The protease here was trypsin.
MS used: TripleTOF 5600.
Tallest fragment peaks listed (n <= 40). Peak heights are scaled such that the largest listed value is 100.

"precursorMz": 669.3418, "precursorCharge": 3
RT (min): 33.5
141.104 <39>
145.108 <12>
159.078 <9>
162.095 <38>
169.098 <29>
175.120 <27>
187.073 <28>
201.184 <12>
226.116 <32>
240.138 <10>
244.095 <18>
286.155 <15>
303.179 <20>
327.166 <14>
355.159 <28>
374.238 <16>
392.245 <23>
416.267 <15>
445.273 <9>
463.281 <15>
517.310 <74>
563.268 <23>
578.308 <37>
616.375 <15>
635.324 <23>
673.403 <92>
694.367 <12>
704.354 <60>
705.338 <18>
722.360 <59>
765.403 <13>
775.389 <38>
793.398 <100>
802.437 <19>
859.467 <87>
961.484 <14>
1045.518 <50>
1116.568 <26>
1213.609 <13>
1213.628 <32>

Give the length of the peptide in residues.
18 residues long.

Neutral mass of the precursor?
2005.004 Da, found by subtracting 1.00728 from the m/z and multiplying the difference by 3.

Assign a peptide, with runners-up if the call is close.
(itraq8)-SADGSAPAGEGEGVTLQR
Match confidence: almost certain

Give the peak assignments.
141.10 (int(AP-CO)), 159.08 (int(SA)), 169.10 (int(AP)), 175.12 (y1), 187.07 (int(AD)), 226.12 (int(PAG)), 244.10 (int(ADG)), 286.16 (y2-NH3), 303.18 (y2), 327.17 (int(SAPA)), 355.16 (int(PAGE)), 392.25 (b1), 416.27 (y3), 445.27 (b2-H2O), 463.28 (b2), 517.31 (y4), 578.31 (b3), 616.38 (y5), 635.32 (b4), 673.40 (y6), 694.37 (a5), 704.35 (b5-H2O), 722.36 (b5), 765.40 (a6), 775.39 (b6-H2O), 793.40 (b6), 802.44 (y7), 859.47 (y8), 961.48 (b8), 1045.52 (y10), 1116.57 (y11), 1213.61 (y12)

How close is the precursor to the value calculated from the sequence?
The m/z calculates to 669.3412, so the error is +0.8 ppm.

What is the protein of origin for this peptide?
Large neutral amino acids transporter small subunit 1 (SLC7A5, Q01650), residues 31 to 48.

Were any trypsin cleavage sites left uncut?
There are none.